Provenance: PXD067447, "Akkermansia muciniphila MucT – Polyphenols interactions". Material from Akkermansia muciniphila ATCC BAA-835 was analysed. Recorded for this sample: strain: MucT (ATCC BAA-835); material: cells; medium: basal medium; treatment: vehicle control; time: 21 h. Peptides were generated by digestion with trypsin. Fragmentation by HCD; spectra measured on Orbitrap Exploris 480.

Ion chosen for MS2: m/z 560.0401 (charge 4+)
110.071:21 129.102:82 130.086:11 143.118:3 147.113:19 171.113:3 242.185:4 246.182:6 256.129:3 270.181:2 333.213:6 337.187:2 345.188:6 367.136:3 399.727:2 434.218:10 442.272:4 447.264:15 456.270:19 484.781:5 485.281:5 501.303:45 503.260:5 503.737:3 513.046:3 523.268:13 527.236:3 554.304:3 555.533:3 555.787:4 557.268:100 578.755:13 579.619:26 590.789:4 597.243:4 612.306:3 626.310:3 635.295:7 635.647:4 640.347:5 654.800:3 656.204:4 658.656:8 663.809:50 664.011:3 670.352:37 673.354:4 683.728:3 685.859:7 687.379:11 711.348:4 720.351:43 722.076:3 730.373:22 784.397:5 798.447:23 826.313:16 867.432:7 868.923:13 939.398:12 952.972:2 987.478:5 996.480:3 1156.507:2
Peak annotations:
mz,ion
110.071,imm H
129.102,y1-H2O
130.086,y1-NH3
143.118,internal LG-CO
147.113,y1
171.113,internal LG
242.185,internal IK
246.182,y2
256.129,internal PAS
333.213,y3
345.188,b3
367.136,internal HGGD
399.727,b7^2
434.218,y9^2
447.264,b8-H2O^2
456.270,b8^2
484.781,b9^2
485.281,b9^2+i
501.303,y5
503.260,b14^3
523.268,y16^3
555.533,prec-H2O^4
555.787,prec-NH3^4
557.268,b5
578.755,y12^2
579.619,b17^3
635.295,y13^2
635.647,b19^3
654.800,y14-H2O^2
663.809,y14^2
670.352,b6
673.354,y7
685.859,b13^2
711.348,y15-H2O^2
720.351,y15^2
730.373,y8
784.397,y16^2
798.447,b7
867.432,y9
868.923,b17^2
952.972,b19^2
987.478,b20-H2O^2
996.480,y10
1156.507,y12
Interpretation: STRPDIKLGICGEHGGDPASVK (0.99)
Calculated monoisotopic mass: 2236.1270 Da; Precursor mass error: +1.9 ppm; Matched intensity: 87%; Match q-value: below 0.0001; Protein match: Pyruvate, phosphate dikinase (Amuc_1974, B2UNS1); Position in protein: 861-882; Protein's organism: Akkermansia muciniphila; Neutral mass: 2236.131 Da; Order taken from the database: S1-R3, P4-D5, C11-G12, G16-D17, P18-A19